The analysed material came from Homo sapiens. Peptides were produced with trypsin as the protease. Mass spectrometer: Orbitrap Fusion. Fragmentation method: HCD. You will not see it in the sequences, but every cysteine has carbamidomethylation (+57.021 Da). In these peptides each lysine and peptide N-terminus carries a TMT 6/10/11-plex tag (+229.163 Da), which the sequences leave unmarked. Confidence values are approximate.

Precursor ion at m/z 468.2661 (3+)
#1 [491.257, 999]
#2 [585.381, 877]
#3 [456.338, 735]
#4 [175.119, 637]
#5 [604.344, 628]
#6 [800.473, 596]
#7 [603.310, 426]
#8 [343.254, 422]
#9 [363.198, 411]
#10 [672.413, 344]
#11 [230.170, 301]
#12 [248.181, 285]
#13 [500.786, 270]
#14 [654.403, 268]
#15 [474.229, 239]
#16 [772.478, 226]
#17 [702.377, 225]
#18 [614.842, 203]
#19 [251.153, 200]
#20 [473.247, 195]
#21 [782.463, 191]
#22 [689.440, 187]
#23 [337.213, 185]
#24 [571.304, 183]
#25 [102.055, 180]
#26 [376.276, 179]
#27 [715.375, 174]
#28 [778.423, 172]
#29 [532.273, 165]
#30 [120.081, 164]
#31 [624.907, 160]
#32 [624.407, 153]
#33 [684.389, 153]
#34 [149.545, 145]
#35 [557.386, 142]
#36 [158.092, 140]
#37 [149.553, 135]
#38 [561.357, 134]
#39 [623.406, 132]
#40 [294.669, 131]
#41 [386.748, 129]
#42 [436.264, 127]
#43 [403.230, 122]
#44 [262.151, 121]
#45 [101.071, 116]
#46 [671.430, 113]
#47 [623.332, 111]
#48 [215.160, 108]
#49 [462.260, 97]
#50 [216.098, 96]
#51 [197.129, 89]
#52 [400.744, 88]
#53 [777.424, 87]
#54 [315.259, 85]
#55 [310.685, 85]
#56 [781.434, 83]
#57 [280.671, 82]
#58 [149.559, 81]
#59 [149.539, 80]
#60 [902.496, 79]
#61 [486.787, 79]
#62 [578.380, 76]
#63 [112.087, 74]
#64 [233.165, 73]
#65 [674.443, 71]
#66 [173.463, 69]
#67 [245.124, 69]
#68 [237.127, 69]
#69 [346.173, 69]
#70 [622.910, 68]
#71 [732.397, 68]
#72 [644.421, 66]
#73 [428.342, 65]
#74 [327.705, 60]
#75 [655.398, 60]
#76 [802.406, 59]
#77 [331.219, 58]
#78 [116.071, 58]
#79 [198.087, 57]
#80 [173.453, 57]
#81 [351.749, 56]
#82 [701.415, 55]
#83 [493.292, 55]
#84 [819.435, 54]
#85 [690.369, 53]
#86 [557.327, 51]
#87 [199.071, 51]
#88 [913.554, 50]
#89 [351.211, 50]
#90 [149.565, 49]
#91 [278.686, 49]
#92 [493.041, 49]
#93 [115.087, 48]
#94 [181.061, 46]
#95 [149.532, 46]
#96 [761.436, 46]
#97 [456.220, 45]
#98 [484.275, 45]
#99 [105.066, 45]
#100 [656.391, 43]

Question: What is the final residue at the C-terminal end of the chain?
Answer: It is arginine (R).

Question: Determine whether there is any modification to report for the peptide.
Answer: No, none to report.

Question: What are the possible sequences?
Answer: RDSIVAELDR
Estimated confidence: 99%

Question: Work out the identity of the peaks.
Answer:
* 102.055 = imm. E
* 112.087 = imm. R-NH3
* 158.092 = y1-NH3
* 175.119 = y1
* 230.170 = cleaved tag
* 251.153 = b2 2+
* 294.669 = b3 2+
* 351.211 = b4 2+
* 400.744 = b5 2+
* 403.230 = y3
* 436.264 = b6 2+
* 462.260 = parent-H2O 3+
* 484.275 = b2-NH3
* 500.786 = b7 2+
* 532.273 = y4
* 557.327 = b8 2+
* 571.304 = b3-NH3
* 603.310 = y5
* 614.842 = b9 2+
* 684.389 = b4-NH3
* 701.415 = b4
* 702.377 = y6
* 902.496 = y8

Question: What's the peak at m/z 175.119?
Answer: The peak at m/z 175.119 is y1: the last residue (R), charge 1+.

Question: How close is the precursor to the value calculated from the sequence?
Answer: Referenced to the computed m/z of 468.2666, the error is -1.0 ppm.